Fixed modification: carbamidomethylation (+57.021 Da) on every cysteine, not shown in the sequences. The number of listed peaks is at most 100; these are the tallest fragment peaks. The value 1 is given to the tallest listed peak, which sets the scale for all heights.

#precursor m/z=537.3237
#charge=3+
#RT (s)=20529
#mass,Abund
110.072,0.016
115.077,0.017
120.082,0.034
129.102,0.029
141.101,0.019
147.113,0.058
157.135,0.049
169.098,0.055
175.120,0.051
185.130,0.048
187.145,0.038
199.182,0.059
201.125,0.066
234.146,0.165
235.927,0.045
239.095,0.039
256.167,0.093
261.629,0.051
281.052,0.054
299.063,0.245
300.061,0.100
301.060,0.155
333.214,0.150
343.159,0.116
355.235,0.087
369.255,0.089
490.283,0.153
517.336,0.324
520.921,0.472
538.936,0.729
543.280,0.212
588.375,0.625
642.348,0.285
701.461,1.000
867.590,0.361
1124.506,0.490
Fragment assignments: {"129.102": "y_1-H2O", "141.101": "internal-PA-CO", "147.113": "y_1", "157.135": "internal-LA-CO", "169.098": "internal-PA", "185.130": "internal-LA", "201.125": "b_2", "234.146": "y_2", "256.167": "internal-LAA", "333.214": "y_3", "355.235": "internal-AVLA", "517.336": "y_5", "543.280": "b_5", "588.375": "y_6", "642.348": "b_6", "701.461": "y_7"}
Candidate sequences:
- VTLNDVPAVLAALVSK (99%)
Modified residues: none
Mass error: +2.6 ppm
Backbone bonds with an ion: 9 of 15
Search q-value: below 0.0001
From protein: Putative transmembrane protein (BN1205_054570, V4ZBY1)
Organism: Toxoplasma gondii
Observed mass: 1608.949 Da

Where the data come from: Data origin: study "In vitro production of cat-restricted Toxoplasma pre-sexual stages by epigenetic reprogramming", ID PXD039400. Species in the dataset: Homo sapiens and Toxoplasma gondii RH. Experimental condition: strain: RH AP2XII-1 mAID / AP2XI-2 mAID; material: infected human foreskin fibroblast cells; genotype: AP2XII-1 and AP2XI-2 conditional double knockdown (auxin-inducible degron); treatment: indole-3-acetic acid (AP2 depletion); time: 48 h; medium: DMEM with 10% fetal bovine serum. Proteolytic enzyme: trypsin. The experiment used Q Exactive HF as its mass spectrometer.